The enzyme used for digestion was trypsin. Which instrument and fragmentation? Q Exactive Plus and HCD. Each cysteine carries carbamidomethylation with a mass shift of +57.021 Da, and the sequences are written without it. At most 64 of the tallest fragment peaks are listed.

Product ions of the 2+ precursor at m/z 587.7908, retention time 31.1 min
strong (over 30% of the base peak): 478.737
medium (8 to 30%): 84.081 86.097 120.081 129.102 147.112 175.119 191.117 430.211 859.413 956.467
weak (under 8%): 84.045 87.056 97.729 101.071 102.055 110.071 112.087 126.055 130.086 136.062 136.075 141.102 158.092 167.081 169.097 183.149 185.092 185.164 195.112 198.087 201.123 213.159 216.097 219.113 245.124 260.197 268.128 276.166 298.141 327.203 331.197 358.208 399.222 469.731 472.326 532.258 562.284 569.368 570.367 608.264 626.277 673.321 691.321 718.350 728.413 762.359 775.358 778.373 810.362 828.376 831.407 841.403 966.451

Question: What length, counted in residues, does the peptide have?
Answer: Peptide length = 12 residues.

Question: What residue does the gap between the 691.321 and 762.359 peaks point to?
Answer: The gap amounts to 71.038; the matching residue is alanine (A) at residue mass 71.037.

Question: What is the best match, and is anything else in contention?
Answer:
- FAPPAESGSPSK 0.99

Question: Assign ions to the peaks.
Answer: y10 2+ at 478.737, y9 at 859.413, y9 2+ at 430.211, y1-H2O at 129.102, imm. F at 120.081, y10 at 956.467, imm. K-NH3 at 84.081, y1 at 147.112, a2 at 191.117, y8 at 762.359, y1-NH3 at 130.086, y10-H2O 2+ at 469.731, y3 at 331.197, y7 at 691.321, b2 at 219.113, imm. E at 102.055, imm. E-H2O at 84.045, y6 at 562.284, int. SP at 185.092, int. AP at 169.097, y9-H2O at 841.403, int. AP-CO at 141.102, y7-H2O at 673.321, int. PP at 195.112, int. PAE at 298.141, int. SP-H2O at 167.081

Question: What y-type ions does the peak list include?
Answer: y1, y3, y6, y7, y8, y9 and y10.

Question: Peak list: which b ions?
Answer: b2.

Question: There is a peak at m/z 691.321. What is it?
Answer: m/z 691.321: y7, the last 7 residues (ESGSPSK), charge 1+.

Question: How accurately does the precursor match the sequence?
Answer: With a calculated m/z of 587.7906, the error comes to +0.4 ppm.